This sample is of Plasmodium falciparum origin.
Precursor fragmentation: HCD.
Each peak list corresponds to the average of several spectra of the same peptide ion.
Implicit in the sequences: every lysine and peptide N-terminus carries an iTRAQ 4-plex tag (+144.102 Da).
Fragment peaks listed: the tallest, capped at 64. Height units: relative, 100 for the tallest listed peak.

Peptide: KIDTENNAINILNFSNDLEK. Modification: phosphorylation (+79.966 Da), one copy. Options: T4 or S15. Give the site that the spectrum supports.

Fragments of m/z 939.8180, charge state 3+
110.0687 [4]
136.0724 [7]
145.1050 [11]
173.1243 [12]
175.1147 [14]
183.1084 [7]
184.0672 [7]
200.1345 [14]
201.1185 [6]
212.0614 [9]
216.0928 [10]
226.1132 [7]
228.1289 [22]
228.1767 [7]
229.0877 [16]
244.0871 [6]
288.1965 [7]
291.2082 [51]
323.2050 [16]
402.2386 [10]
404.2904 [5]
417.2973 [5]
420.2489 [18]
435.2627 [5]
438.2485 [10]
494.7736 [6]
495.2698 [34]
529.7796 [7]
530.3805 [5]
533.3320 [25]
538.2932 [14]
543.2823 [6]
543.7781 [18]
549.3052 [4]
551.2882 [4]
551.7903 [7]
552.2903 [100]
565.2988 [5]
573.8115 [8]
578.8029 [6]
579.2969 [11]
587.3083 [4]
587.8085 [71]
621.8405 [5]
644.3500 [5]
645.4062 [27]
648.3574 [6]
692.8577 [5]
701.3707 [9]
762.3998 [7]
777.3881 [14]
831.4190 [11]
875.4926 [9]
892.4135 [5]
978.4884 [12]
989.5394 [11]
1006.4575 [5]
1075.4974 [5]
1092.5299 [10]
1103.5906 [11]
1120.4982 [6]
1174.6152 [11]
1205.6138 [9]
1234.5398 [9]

S15 bears the modification, and the peptide is KIDTENNAINILNFS(ph)NDLEK. There is a fit between b6(2+) at 495.2698, b7(2+) at 552.2903 and b8(2+) at 587.8085 and S15, and none between b6(2+) at 495.2698, b7(2+) at 552.2903 and b8(2+) at 587.8085 and T4.

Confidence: 99%
Ions assigned: 145.1050 whole tag, 200.1345 int. IN-CO, 216.0928 int. EN-CO, 228.1289 int. IN, 229.0877 int. NN, 244.0871 int. EN, 291.2082 y1, 323.2050 b3(2+), 402.2386 y2-H2O, 417.2973 b1, 420.2489 y2, 438.2485 b5(2+), 495.2698 b6(2+), 530.3805 b2, 533.3320 y3, 543.2823 b7-H2O(2+), 543.7781 b7-NH3(2+), 552.2903 b7(2+), 578.8029 b8-H2O(2+), 579.2969 b8-NH3(2+), 587.8085 b8(2+), 644.3500 b9(2+), 645.4062 b3, 648.3574 y4, 692.8577 b10-NH3(2+), 701.3707 b10(2+), 762.3998 y5, 831.4190 y6-H3PO4, 875.4926 b5, 978.4884 y7-H3PO4, 989.5394 b6, 1092.5299 y8-H3PO4, 1174.6152 b8, 1205.6138 y9-H3PO4